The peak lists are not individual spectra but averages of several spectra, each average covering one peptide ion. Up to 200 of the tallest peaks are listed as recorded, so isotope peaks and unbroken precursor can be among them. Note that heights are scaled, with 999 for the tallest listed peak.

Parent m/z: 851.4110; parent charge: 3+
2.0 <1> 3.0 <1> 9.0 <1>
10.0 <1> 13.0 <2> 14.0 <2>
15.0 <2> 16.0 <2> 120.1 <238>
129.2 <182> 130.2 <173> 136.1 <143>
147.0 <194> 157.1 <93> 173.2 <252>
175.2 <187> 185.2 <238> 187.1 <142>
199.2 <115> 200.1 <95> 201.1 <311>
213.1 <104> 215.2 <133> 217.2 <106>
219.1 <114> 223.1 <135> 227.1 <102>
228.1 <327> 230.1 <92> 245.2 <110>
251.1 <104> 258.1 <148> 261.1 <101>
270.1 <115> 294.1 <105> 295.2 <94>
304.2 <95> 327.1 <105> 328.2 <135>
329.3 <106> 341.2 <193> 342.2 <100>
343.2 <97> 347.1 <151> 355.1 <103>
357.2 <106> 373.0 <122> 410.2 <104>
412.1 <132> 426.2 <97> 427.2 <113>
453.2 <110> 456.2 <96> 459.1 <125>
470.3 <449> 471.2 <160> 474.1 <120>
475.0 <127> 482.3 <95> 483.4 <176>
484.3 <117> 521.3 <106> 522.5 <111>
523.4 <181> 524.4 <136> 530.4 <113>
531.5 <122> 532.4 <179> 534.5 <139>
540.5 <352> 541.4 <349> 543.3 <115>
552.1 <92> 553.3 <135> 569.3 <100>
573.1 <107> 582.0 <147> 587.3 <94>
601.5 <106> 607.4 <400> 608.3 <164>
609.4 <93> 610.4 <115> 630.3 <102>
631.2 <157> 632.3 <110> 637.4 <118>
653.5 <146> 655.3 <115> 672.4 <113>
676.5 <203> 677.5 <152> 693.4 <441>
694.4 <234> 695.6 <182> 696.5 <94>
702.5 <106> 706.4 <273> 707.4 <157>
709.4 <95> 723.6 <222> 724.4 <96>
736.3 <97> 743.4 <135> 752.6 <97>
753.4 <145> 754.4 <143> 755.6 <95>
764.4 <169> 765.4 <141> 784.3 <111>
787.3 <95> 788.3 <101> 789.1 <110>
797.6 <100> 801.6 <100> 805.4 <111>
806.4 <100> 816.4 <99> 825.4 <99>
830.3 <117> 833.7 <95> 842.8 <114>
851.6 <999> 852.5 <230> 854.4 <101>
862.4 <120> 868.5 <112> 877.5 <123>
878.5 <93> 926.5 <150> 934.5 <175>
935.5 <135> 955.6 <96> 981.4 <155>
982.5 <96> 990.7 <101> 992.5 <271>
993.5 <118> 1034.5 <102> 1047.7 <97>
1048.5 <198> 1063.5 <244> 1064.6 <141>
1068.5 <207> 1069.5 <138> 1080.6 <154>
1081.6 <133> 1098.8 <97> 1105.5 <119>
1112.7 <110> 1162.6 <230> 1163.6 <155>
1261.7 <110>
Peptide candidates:
1. LDVEDQ(deam)EM(ox)ADGAVVEEVVHPVVR (99%)
Mods: deamidation on Q6 and oxidation on M8
Calculated monoisotopic mass: 2551.2112 Da
Fragment ions: 157.1 (y_1-H2O) | 175.2 (y_1) | 201.1 (a_2) | 304.2 (y_5²⁺) | 328.2 (b_3) | 453.2 (y_4-NH3) | 470.3 (y_4) | 471.2 (y_4 M+1) | 607.4 (y_5) | 608.3 (y_5 M+1) | 637.4 (b_12-H2O²⁺) | 695.6 (y_13²⁺ or b_13²⁺) | 706.4 (y_6) | 707.4 (y_6 M+1) | 805.4 (y_7) | 830.3 (b_7) | 862.4 (y_16²⁺) | 926.5 (y_17²⁺) | 934.5 (y_8) | 1048.5 (y_19²⁺) | 1063.5 (y_9) | 1064.6 (y_9 M+1) | 1162.6 (y_10) | 1163.6 (y_10 M+1) | 1261.7 (y_11)

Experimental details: The sample was obtained from Zea mays. The experiment used HCD for fragmentation. Fragment m/z values are accurate only to about 0.5.